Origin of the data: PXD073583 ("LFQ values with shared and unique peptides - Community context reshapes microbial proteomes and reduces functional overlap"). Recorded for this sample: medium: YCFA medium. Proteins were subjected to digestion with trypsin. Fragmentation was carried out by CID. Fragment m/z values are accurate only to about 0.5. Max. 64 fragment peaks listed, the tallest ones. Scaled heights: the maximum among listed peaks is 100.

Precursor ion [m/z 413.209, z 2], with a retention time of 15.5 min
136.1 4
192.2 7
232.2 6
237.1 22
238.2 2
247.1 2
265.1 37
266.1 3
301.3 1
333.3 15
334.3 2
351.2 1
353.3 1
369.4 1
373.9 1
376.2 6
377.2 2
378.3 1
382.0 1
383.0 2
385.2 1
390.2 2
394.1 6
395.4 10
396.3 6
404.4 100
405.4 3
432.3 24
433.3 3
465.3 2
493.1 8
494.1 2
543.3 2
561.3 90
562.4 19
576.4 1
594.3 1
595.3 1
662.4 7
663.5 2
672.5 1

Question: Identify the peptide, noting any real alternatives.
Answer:
  YTEVTGR (high)

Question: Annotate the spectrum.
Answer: 232.2 = y(2); 237.1 = a(2); 247.1 = b(2)-H2O; 265.1 = b(2); 333.3 = y(3); 376.2 = b(3)-H2O; 377.2 = b(3)-H2O isotope; 394.1 = b(3); 404.4 = prec-H2O²⁺; 432.3 = y(4); 433.3 = y(4) isotope; 465.3 = a(4); 493.1 = b(4); 494.1 = b(4) isotope; 561.3 = y(5); 562.4 = y(5) isotope; 594.3 = b(5); 662.4 = y(6); 663.5 = y(6) isotope